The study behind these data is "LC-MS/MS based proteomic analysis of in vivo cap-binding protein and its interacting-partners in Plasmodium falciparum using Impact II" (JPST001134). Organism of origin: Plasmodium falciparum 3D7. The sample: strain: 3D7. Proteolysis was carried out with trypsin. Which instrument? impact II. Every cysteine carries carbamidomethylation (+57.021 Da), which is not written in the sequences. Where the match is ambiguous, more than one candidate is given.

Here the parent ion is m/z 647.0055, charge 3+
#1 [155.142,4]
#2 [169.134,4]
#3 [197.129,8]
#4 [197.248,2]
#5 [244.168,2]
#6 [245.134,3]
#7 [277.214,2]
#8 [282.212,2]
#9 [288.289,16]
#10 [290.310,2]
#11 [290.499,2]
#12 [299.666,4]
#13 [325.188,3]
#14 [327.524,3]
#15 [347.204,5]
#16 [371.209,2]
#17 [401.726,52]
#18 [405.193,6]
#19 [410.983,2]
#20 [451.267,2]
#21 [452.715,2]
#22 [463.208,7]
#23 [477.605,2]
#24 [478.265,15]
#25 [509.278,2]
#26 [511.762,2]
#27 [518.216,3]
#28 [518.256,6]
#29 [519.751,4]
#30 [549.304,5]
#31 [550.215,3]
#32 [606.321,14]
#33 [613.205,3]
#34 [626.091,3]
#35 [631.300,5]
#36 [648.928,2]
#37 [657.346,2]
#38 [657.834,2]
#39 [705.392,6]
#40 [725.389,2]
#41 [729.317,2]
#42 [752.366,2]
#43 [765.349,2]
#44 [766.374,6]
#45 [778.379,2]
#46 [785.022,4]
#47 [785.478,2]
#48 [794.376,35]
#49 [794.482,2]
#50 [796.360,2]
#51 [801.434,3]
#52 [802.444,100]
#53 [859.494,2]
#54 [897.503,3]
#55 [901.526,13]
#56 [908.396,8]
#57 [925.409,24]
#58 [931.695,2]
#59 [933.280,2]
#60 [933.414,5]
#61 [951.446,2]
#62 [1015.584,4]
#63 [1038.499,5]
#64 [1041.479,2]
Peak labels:
478.265: y4
549.304: y5
606.321: y6
705.392: y7
802.444: y8
401.726: y8^2+
901.526: y9
451.267: y9^2+
518.256: b4
794.376: b6
925.409: b7
1038.499: b8
908.396: b7-17
766.374: a6
169.134: internal VP-28
197.129: internal VP
325.188: internal PVGA
Top candidate: [Acetyl]-LSFQEFMIVPVGAPSFK
Est. probability: 85%
Chemical formula: C93H139N19O24S
Theoretical neutral mass: 1937.9961 Da
Share of listed intensity explained: 68%
Protein's organism: Plasmodium falciparum
Order not shown by the fragments: L1-Q4, E5-F6, P14-K17